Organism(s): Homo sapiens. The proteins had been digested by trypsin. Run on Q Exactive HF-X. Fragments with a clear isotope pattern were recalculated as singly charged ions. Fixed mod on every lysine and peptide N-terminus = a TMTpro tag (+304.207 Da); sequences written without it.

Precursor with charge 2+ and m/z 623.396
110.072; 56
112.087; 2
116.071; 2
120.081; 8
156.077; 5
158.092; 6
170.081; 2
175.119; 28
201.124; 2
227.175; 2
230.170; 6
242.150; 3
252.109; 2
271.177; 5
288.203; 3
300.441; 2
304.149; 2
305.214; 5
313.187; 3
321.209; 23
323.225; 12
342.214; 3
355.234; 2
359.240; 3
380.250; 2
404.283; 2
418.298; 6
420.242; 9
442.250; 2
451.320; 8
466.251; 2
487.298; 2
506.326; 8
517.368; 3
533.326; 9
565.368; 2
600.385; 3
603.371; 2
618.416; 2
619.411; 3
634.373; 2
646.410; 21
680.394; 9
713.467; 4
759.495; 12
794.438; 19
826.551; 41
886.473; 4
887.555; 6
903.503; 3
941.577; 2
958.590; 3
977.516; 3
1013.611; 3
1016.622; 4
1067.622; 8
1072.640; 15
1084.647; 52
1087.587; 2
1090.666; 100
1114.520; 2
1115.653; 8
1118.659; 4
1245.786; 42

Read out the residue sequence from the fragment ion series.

Precursor: m/z 623.396; charge: 2+; neutral mass: 1244.777 Da.

Series: y; read from: C-terminus; start: water plus a proton (19.018):
y1 175.119: +156.101 = R
y2 288.203: +113.084 = L/I
y3 359.240: +71.037 = A
y4 487.298: +128.058 = Q
y5 600.385: +113.087 = L/I
y6 713.467: +113.082 = L/I
y7 826.551: +113.084 = L/I
Final y -> MH+: 419.23 = D with the terminal +304.21

b ions, from the N-terminus, starting at a proton (1.007):
b1 420.242: +419.235 = D with the terminal +304.21
b2 533.326: +113.084 = L/I
b3 646.410: +113.084 = L/I
b4 759.495: +113.085 = L/I
b5 887.555: +128.060 = Q
b6 958.590: +71.035 = A
Mass difference, last b ion to MH+ minus H2O: 269.18 = tentatively L/I + R, order unknown

The peptide assignment is DLLLQALR, for which the calculated mass is 1244.778 Da. The masses do not tell L from I, so that choice is not read from the ladders.

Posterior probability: 0.99
Interpreted peaks: 112.09: imm. R-NH3; 158.09: y1-NH3+; 175.12: y1+; 271.18: y2-NH3+; 288.20: y2+; 305.21: cleaved tag; 313.19: int. LQA; 342.21: y3-NH3+; 355.23: int. LLQ; 359.24: y3+; 420.24: b1+; 487.30: y4+; 533.33: b2+; 600.39: y5+; 618.42: a3+; 646.41: b3+; 713.47: y6+; 759.50: b4+; 826.55: y7+; 887.56: b5+; 958.59: b6+; 1245.79: parent+